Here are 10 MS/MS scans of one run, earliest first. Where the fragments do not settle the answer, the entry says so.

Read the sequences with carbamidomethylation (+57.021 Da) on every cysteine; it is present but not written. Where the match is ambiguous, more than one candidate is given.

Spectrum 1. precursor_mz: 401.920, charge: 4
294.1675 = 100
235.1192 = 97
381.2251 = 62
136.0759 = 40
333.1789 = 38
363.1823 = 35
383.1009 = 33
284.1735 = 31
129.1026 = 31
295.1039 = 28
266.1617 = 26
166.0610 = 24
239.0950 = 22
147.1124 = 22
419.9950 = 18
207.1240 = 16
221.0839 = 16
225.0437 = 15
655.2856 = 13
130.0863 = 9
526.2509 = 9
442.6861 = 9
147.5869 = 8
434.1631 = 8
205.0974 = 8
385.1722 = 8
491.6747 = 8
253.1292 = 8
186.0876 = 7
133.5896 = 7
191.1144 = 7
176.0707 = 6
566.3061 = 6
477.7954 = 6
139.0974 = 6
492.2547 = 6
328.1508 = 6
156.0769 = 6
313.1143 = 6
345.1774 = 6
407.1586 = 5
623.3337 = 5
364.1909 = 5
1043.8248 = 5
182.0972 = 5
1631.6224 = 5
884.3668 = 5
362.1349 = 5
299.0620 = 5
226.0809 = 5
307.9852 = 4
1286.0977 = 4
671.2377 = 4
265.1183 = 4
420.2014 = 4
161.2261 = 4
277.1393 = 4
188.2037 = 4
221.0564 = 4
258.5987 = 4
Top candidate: RHS(+79.97)YENDGGQPHK [99%]
What each peak is: y1 147.1124; y2 284.1735; y3 381.2251; y3 2+ 191.1144; y5 566.3061; y6 623.3337; b2 294.1675; b2 2+ 147.5869; b6 2+ 434.1631; b7 2+ 491.6747; y1-H2O 129.1026; y1-NH3 130.0863; y2-H2O 266.1617; y3-NH3 364.1909; y4-NH3 492.2547; b2-NH3 277.1393; b3-H3PO4 363.1823; b3-H3PO4 2+ 182.0972; b4-H3PO4 526.2509; b5-H3PO4 655.2856; b5-H3PO4 2+ 328.1508; b6-H3PO4 2+ 385.1722; b7-H3PO4 884.3668; b7-H3PO4 2+ 442.6861; int GQ 186.0876; int PH-CO 207.1240; int PH 235.1192; int YEN 407.1586; int GQPH 420.2014; Y immonium 136.0759

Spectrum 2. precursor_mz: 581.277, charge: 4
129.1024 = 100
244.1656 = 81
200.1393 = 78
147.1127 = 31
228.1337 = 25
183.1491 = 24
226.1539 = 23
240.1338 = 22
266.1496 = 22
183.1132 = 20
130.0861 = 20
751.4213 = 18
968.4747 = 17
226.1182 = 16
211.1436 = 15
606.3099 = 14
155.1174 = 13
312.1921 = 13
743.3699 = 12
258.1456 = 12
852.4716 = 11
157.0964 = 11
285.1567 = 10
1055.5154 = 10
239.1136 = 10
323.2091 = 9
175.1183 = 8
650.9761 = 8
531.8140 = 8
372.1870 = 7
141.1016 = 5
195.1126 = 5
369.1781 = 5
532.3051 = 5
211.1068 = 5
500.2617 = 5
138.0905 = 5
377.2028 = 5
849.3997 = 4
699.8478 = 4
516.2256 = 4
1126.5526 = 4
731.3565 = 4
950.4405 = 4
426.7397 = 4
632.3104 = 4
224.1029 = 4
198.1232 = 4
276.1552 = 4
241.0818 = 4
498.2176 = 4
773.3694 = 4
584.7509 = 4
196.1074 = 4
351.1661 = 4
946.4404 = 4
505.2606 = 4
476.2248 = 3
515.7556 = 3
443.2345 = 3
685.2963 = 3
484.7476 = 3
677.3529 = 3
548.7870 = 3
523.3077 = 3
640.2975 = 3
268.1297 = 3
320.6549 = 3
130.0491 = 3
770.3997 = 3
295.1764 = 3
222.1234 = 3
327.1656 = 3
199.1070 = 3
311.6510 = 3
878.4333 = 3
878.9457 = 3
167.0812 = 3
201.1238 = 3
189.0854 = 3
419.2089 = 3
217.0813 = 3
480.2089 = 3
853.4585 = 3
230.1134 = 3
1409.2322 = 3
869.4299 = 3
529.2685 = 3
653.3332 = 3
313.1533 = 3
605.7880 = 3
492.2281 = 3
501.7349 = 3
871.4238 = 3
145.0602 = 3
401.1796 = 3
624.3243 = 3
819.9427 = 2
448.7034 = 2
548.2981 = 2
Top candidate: NLGSPPKS(+79.97)PTHASPQHTQTEK [65%] / NLGS(+79.97)PPKSPTHASPQHTQTEK [30%]
What each peak is (top candidate): y1 147.1127; y2 276.1552; y3 377.2028; y4 505.2606; y5 606.3099; y6 743.3699; y7 871.4238; y8 968.4747; y8 2+ 484.7476; y9 1055.5154; y10 1126.5526; y11 2+ 632.3104; y13 2+ 731.3565; y17 3+ 650.9761; b2 228.1337; b3 285.1567; b4 372.1870; y1-H2O 129.1024; y1-NH3 130.0861; y2-H2O 258.1456; y8-NH3 2+ 476.2248; y16-H3PO4 2+ 878.4333; b2-NH3 211.1068; b3-NH3 268.1297; b7-NH3 677.3529; a2 200.1393; int SPQ 313.1533; int PPK 323.2091

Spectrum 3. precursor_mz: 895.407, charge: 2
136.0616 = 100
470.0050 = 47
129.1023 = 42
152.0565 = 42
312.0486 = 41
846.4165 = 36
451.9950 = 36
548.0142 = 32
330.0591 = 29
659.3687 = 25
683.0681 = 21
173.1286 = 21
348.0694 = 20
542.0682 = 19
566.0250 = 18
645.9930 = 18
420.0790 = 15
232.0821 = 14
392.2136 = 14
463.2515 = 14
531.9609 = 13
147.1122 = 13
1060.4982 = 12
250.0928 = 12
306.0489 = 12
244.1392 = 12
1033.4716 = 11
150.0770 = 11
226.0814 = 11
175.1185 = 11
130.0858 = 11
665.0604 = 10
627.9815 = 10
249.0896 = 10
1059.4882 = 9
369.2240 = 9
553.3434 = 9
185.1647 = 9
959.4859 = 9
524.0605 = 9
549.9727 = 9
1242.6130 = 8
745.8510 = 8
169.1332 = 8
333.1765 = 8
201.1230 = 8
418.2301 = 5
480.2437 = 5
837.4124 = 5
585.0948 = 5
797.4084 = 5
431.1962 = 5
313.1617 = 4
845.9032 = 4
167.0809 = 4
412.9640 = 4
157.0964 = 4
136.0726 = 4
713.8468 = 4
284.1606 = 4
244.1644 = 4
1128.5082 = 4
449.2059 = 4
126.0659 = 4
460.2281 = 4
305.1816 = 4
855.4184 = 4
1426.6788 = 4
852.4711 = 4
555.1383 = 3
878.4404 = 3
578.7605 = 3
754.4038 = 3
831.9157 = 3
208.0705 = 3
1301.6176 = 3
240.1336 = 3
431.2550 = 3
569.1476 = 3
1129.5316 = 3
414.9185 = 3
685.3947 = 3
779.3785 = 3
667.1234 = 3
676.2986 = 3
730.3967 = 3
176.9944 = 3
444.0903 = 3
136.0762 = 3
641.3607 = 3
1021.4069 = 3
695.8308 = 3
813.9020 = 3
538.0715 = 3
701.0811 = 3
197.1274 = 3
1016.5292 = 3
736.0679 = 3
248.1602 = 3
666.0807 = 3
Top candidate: RSS(+79.97)FSEGQTAPVASGTK [65%] / RSSFS(+79.97)EGQTAPVASGTK [25%]
What each peak is (top candidate): y1 147.1122; y2 248.1602; y3 305.1816; y4 392.2136; y5 463.2515; y7 659.3687; y8 730.3967; y11 1016.5292; b2 244.1392; y1-H2O 129.1023; y1-NH3 130.0858; y7-H2O 641.3607; b3-H3PO4 313.1617; b4-H3PO4 460.2281; b6-H3PO4 676.2986; b8-H3PO4 2+ 431.1962; b10-H3PO4 1033.4716; p-H3PO4 2+ 846.4165

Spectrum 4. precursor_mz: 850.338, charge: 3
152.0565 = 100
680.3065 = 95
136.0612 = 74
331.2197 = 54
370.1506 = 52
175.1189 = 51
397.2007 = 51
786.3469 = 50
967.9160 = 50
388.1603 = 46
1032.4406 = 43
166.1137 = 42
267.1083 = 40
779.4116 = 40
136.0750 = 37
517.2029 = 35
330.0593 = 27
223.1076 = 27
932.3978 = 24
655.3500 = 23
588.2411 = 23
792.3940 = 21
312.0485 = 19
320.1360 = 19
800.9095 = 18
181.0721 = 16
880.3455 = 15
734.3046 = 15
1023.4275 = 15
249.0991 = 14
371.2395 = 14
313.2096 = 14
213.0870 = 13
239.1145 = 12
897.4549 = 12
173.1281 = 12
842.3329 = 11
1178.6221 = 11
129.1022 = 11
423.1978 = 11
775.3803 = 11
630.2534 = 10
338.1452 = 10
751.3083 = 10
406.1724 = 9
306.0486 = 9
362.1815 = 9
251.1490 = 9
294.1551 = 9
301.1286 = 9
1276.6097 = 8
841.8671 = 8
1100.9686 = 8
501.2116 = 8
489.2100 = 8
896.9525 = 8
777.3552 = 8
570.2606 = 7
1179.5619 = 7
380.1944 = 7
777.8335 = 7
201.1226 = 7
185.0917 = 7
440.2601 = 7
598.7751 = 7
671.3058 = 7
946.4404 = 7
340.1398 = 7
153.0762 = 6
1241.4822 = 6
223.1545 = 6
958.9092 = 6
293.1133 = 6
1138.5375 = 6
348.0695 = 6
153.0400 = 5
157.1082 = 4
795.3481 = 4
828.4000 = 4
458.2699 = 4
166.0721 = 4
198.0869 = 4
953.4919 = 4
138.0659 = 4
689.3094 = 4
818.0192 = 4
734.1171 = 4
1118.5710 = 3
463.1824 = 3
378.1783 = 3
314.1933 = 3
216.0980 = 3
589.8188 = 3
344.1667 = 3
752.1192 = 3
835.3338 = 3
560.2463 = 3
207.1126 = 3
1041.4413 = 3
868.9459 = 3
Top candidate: SYHEAYEPDYGGGYS(+79.97)PSYDRR [95%]
What each peak is: y1 175.1189; y2 331.2197; y2 2+ 166.1137; y6 2+ 397.2007; y14 2+ 835.3338; b3 388.1603; b4 517.2029; b5 588.2411; b6 751.3083; b7 880.3455; y1-H2O 157.1082; y2-H2O 313.2096; y2-NH3 314.1933; y6-H2O 775.3803; y10-H3PO4 2+ 570.2606; y11-H3PO4 2+ 598.7751; y12-H3PO4 2+ 680.3065; y14-H3PO4 2+ 786.3469; y16-H3PO4 2+ 932.3978; y17-H3PO4 2+ 967.9160; y18-H3PO4 2+ 1032.4406; y19-H3PO4 2+ 1100.9686; b3-H2O 370.1506; a2 223.1076; a4 489.2100; a5 560.2463; int PS 185.0917; int PD 213.0870; int HE-CO 239.1145; int HE-H2O 249.0991; int HE 267.1083; int YE 293.1133; int YH 301.1286; int HEA-H2O 320.1360; int HEA 338.1452; int PSYD 463.1824; int YHEA 501.2116; Y immonium 136.0750

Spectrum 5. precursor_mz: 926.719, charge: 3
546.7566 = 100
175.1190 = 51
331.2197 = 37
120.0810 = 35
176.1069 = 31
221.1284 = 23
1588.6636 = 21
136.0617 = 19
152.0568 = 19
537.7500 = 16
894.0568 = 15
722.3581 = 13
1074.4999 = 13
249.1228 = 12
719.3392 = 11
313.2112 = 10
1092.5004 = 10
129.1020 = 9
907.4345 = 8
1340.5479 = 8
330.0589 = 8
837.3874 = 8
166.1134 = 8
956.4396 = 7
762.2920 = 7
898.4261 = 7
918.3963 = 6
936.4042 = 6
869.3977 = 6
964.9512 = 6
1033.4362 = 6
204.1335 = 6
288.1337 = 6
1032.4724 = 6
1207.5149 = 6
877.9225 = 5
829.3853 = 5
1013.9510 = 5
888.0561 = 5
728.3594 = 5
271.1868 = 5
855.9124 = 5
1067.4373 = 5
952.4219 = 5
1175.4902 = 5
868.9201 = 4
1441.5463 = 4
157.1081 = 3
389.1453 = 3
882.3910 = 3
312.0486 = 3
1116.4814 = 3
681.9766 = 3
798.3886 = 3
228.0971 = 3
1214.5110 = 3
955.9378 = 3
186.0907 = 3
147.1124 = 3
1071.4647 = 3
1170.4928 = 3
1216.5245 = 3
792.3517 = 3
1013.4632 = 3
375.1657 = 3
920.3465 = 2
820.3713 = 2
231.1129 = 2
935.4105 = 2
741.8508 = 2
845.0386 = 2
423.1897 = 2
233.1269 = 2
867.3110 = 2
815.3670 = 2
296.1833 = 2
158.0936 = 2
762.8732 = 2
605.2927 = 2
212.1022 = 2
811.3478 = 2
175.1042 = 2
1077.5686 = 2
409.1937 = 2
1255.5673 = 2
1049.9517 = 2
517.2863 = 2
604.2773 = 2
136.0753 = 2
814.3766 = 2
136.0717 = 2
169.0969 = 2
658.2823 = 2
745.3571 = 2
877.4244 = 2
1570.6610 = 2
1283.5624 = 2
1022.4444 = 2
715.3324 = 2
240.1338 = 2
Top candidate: FTGS(+79.97)FDDDAEIHRDPYGEEADRR [90%]
What each peak is: y1 175.1190; y2 331.2197; y2 2+ 166.1134; y4 517.2863; y9 1092.5004; y9 2+ 546.7566; y10 1207.5149; y10 2+ 604.2773; y15 2+ 907.4345; y16 2+ 964.9512; y17 2+ 1022.4444; b2 249.1228; y1-H2O 157.1081; y1-NH3 158.0936; y2-H2O 313.2112; y7-H2O 814.3766; y7-NH3 815.3670; y9-H2O 1074.4999; y9-H2O 2+ 537.7500; y12-H2O 2+ 741.8508; y13-H2O 2+ 798.3886; y15-H2O 2+ 898.4261; y16-H2O 2+ 955.9378; y16-NH3 2+ 956.4396; y17-H2O 2+ 1013.4632; y17-NH3 2+ 1013.9510; y18-NH3 2+ 1071.4647; y21-H3PO4 2+ 1216.5245; b2-H2O 231.1129; b3-H2O 288.1337; b4-H3PO4 375.1657; b8-H3PO4 867.3110; b14-H3PO4 1588.6636; b21-H3PO4 2+ 1175.4902; a2 221.1284; p-H3PO4 3+ 894.0568; int HRD 409.1937; F immonium 120.0810; Y immonium 136.0753

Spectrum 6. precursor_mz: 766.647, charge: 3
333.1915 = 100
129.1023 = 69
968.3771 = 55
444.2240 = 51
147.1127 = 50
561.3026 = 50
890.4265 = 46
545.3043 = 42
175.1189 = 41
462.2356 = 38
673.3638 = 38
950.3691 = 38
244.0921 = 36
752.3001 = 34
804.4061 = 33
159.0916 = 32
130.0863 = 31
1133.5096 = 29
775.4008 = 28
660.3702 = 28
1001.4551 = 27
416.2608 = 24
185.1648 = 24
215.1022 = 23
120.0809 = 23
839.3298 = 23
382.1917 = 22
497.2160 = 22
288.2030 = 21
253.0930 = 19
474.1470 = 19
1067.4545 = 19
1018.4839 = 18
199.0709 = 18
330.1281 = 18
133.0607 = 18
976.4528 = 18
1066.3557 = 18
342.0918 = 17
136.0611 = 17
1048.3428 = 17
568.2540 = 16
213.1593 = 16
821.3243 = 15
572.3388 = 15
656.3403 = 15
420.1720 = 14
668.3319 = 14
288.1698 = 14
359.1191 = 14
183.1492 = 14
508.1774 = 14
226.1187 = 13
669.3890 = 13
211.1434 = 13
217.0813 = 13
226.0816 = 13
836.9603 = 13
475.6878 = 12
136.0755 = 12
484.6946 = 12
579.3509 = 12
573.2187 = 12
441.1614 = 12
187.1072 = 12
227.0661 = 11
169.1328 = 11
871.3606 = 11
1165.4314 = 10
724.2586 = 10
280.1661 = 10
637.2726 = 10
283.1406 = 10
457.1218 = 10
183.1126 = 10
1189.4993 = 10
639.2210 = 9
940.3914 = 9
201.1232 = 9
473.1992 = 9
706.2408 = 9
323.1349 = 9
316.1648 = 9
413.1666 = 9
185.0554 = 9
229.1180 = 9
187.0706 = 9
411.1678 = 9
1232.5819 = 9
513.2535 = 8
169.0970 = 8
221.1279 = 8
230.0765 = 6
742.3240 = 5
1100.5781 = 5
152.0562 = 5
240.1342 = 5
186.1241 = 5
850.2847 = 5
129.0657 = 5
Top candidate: LMHDAS(+79.97)DSEVDQDDVVEWK [98%]
What each peak is: y1 147.1127; y2 333.1915; y3 462.2356; y4 561.3026; y5 660.3702; y6 775.4008; y7 890.4265; y8 1018.4839; y9 1133.5096; y10 1232.5819; b3 382.1917; b4 497.2160; b5 568.2540; b7 850.2847; b9 1066.3557; b10 1165.4314; y1-H2O 129.1023; y1-NH3 130.0863; y2-NH3 316.1648; y3-H2O 444.2240; y8-NH3 1001.4551; y16-NH3 2+ 950.3691; b6-H3PO4 637.2726; b7-H3PO4 752.3001; b8-H3PO4 839.3298; b8-H3PO4 2+ 420.1720; b9-H3PO4 968.3771; b9-H2O 1048.3428; b9-H3PO4 2+ 484.6946; b10-H3PO4 1067.4545; int DA 187.0706; int VD-CO 187.1072; int SE-H2O 199.0709; int EV-CO 201.1232; int VD 215.1022; int SE 217.0813; int EV 229.1180; int DQ 244.0921; int HD 253.0930; int DDV 330.1281; int DQD 359.1191; int DQDD 474.1470; W immonium 159.0916

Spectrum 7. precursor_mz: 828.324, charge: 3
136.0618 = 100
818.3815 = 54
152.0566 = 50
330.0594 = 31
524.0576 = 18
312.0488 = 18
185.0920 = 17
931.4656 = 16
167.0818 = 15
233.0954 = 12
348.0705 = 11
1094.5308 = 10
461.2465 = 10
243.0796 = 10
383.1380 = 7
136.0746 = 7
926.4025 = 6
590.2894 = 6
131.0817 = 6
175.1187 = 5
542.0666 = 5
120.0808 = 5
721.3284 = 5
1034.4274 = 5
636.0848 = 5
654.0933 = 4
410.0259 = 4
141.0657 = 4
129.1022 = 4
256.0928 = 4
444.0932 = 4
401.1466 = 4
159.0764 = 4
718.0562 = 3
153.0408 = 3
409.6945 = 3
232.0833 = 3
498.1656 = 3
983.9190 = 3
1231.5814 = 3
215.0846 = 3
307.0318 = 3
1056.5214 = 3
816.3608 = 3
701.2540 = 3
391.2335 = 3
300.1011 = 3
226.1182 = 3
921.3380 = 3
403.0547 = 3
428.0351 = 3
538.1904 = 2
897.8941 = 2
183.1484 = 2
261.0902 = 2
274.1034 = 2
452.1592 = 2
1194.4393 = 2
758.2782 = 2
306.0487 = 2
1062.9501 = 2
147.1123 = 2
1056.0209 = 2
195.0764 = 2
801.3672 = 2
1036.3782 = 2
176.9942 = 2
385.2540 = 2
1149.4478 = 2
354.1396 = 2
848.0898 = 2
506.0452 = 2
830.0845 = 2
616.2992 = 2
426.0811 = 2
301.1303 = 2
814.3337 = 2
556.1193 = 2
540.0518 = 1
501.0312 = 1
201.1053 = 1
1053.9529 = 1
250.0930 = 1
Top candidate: EMGTDGYS(+79.97)DSEHYLPMEGQTR [75%] / EMGTDGYSDS(+79.97)EHYLPMEGQTR [25%]
What each peak is (top candidate): y1 175.1187; y4 461.2465; y5 590.2894; y6 721.3284; y7 818.3815; y7 2+ 409.6945; y8 931.4656; y9 1094.5308; y10 1231.5814; y10 2+ 616.2992; b2 261.0902; y14-H3PO4 2+ 816.3608; y15-H3PO4 2+ 897.8941; y16-H3PO4 2+ 926.4025; y17-H3PO4 2+ 983.9190; y19-H3PO4 2+ 1062.9501; b2-H2O 243.0796; b3-H2O 300.1011; b4-H2O 401.1466; a2 233.0954; int GTD-H2O 256.0928; int GTD 274.1034; int SEH 354.1396; Y immonium 136.0746

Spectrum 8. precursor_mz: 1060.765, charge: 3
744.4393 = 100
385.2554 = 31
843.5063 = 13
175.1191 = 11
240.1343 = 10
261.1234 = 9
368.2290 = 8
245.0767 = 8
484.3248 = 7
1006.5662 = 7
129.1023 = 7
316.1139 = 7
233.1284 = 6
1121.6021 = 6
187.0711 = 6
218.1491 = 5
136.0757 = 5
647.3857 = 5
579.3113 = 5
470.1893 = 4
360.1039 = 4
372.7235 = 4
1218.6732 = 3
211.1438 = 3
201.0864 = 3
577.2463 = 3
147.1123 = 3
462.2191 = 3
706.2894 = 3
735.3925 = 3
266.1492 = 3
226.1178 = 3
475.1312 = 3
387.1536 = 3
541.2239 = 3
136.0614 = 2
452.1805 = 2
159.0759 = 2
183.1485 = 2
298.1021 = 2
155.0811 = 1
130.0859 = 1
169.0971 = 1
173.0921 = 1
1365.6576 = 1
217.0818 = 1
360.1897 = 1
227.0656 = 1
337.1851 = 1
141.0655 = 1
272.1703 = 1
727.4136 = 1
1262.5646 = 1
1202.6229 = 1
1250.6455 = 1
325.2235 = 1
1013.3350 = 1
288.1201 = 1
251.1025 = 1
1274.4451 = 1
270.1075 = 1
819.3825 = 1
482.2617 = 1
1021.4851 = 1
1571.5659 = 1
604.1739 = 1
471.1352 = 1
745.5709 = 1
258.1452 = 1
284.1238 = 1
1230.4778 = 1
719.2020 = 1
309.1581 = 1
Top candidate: ADEATAGGSRS(+79.97)EDEDEDDEDYVPYVPLR [35%] / ADEATAGGS(+79.97)RSEDEDEDDEDYVPYVPLR [35%] / ADEAT(+79.97)AGGSRSEDEDEDDEDYVPYVPLR [30%]
What each peak is (top candidate): y1 175.1191; y3 385.2554; y4 484.3248; y5 647.3857; y6 744.4393; y6 2+ 372.7235; y7 843.5063; y8 1006.5662; y9 1121.6021; y10 1250.6455; y11 1365.6576; b2 187.0711; b3 316.1139; b4 387.1536; b15 1571.5659; y3-NH3 368.2290; y6-NH3 727.4136; b3-H2O 298.1021; b5-H2O 470.1893; b6-H2O 541.2239; a2 159.0759; a3 288.1201; int AT-H2O 155.0811; int AT 173.0921; int PL-CO 183.1485; int EA 201.0864; int PL 211.1438; int DE-CO 217.0818; int DE-H2O 227.0656; int PY-CO 233.1284; int DE 245.0767; int PY 261.1234; int DED 360.1039; int YVP 360.1897; int DEDD 475.1312; Y immonium 136.0757

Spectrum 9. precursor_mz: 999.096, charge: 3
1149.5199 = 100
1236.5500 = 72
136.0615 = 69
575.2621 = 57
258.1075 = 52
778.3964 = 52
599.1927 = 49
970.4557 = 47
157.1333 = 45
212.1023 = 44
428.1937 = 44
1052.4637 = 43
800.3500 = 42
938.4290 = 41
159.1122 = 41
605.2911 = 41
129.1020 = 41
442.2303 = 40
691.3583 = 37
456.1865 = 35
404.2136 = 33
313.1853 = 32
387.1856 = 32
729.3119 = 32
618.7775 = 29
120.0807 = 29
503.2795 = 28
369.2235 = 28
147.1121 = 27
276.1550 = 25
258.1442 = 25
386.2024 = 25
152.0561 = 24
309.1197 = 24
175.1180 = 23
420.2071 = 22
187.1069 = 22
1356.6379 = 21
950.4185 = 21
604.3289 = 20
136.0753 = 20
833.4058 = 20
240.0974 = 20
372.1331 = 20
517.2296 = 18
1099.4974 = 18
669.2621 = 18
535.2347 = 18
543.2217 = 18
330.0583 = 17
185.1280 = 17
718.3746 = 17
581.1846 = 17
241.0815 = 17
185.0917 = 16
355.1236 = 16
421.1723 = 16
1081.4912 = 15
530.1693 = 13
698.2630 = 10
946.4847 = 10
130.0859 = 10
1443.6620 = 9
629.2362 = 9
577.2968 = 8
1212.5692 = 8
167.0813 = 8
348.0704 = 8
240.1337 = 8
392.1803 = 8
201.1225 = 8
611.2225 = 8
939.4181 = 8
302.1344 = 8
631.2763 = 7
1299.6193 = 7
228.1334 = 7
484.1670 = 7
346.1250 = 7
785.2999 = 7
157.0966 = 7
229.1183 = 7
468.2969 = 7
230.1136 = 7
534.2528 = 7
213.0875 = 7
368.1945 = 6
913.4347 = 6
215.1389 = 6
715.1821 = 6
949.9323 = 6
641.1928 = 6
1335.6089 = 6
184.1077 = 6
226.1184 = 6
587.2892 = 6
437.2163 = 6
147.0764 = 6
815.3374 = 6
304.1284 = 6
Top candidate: AIQEYIDLS(+79.97)SDTEDVSPNCSSTVQEK [45%] / AIQEYIDLSS(+79.97)DTEDVSPNCSSTVQEK [35%] / AIQEYIDLSSDT(+79.97)EDVSPNCSSTVQEK [15%]
What each peak is (top candidate): y1 147.1121; y2 276.1550; y3 404.2136; y4 503.2795; y5 604.3289; y6 691.3583; y7 778.3964; y8 938.4290; y9 1052.4637; y10 1149.5199; y10 2+ 575.2621; y11 1236.5500; y11 2+ 618.7775; y12 1335.6089; b2 185.1280; b3 313.1853; b4 442.2303; b5 605.2911; b6 718.3746; b7 833.4058; b8 946.4847; y1-H2O 129.1020; y1-NH3 130.0859; y2-H2O 258.1442; y3-H2O 386.2024; y3-NH3 387.1856; a2 157.1333; a5 577.2968; int SP-CO 157.0966; int VS-CO 159.1122; int SP-H2O 167.0813; int PN-CO 184.1077; int SP 185.0917; int VS 187.1069; int TV 201.1225; int PN 212.1023; int VQ 228.1334; int ID 229.1183; int QE-CO 230.1136; int QE-H2O 240.0974; int QE 258.1075; int DVS 302.1344; int DTE 346.1250; int PNC 372.1331; int YID 392.1803; int QEY 421.1723; int IQEY 534.2528; Y immonium 136.0753

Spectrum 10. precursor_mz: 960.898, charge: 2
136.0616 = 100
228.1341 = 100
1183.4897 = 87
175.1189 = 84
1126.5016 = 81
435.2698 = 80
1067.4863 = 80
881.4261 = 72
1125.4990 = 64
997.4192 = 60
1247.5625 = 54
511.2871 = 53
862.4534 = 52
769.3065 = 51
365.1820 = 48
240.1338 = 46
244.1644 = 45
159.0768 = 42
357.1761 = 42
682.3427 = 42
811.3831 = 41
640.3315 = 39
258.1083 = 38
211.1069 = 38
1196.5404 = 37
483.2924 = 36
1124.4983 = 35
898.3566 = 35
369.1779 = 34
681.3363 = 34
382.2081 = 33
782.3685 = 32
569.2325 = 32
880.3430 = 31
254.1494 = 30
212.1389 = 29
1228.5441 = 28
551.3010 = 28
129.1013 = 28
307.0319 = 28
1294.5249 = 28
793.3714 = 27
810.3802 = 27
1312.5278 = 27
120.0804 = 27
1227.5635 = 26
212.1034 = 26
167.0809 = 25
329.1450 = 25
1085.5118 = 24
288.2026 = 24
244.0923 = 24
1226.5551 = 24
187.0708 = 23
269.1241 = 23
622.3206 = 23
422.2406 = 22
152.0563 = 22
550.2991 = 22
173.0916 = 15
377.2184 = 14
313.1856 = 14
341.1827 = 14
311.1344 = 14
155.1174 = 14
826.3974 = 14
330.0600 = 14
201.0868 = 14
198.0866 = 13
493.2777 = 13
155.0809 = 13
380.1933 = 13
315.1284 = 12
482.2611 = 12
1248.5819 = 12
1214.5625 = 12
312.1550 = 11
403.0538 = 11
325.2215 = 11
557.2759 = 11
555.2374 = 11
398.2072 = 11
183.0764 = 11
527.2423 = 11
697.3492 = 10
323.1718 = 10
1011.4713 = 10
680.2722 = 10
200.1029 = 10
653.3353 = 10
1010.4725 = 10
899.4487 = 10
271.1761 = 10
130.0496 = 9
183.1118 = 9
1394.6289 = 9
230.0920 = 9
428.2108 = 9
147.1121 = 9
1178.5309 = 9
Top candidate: ASLGS(+79.97)LEGEVEAEASS(+79.97)PK [90%]
What each peak is: y1 147.1121; y2 244.1644; y5 569.2325; y7 769.3065; y8 898.3566; y9 997.4192; y11 1183.4897; y12 1312.5278; b2 159.0768; y1-H2O 129.1013; y3-H3PO4 313.1856; y6-H2O 680.2722; y8-H2O 880.3430; y9-H3PO4 899.4487; y11-H3PO4 1085.5118; y12-H3PO4 1214.5625; y12-H2O 1294.5249; b3-H2O 254.1494; b5-H3PO4 398.2072; b6-H3PO4 511.2871; b7-H3PO4 640.3315; b8-H3PO4 697.3492; b9-H3PO4 826.3974

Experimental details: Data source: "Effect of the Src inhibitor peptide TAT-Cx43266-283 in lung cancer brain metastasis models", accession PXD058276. The material is from Mus musculus. Lysis in 8 M urea/HEPES with phosphatase inhibitors, reduction with DTT, alkylation with iodoacetamide, immobilized trypsin digestion, AssayMAP Bravo desalting and TiO2 phosphopeptide enrichment; LC-MS/MS on a Q Exactive. The sample: extract: phosphopeptides (titanium dioxide enrichment). Protease: trypsin. The measurements were made on Q Exactive.